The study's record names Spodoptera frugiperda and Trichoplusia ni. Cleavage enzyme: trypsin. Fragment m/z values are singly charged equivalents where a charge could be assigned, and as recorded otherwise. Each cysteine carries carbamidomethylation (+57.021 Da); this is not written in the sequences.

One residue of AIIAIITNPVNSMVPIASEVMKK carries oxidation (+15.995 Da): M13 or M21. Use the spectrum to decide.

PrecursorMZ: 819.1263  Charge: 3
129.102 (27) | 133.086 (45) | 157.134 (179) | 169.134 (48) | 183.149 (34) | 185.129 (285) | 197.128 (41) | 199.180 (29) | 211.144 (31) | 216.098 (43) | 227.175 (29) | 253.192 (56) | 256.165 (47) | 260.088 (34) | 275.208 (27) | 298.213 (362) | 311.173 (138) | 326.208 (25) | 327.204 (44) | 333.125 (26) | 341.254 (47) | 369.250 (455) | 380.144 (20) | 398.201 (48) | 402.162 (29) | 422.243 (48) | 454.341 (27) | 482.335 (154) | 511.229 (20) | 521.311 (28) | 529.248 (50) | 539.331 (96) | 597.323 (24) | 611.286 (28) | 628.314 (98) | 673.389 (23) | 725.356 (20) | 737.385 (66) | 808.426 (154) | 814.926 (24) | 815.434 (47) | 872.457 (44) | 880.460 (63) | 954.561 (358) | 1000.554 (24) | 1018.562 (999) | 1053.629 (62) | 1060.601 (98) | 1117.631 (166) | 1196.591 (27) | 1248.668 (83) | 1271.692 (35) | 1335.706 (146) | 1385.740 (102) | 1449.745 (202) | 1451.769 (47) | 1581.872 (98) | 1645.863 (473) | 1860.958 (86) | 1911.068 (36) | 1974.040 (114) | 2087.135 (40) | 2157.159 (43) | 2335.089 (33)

The location is M21: AIIAIITNPVNSMVPIASEVM(+15.99)KK. ion(s): y7 at 808.426, y9 at 1018.562 and y10 at 1117.631 | fits: M21 | does not fit: M13.

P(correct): 0.99
Annotation: y2 at 275.208, y3 at 422.243, y4 at 521.311, y6 at 737.385, y7 at 808.426, y9 at 1018.562, y10 at 1117.631, y11 at 1248.668, y12 at 1335.706, y13 at 1449.745, y15 at 1645.863, y16++ at 880.460, y17 at 1860.958, y18 at 1974.040, y19 at 2087.135, b2 at 185.129, b3 at 298.213, b4 at 369.250, b5 at 482.335, y1-H2O at 129.102, y6-CH4SO at 673.389, y9-CH4SO at 954.561, y9-H2O at 1000.554, y10-CH4SO at 1053.629, y13-CH4SO at 1385.740, y15-CH4SO at 1581.872, y15-NH3++ at 814.926, a2 at 157.134, a4 at 341.254, a5 at 454.341, PV-CO internal at 169.134, PI-CO internal at 183.149, PV internal at 197.128, II-CO internal at 199.180, PI internal at 211.144, TN internal at 216.098, II internal at 227.175, NPV internal at 311.173, NSM internal at 333.125, PVNS internal at 398.201, PVNSM internal at 529.248, PIASEV internal at 597.323, PVNSMV internal at 628.314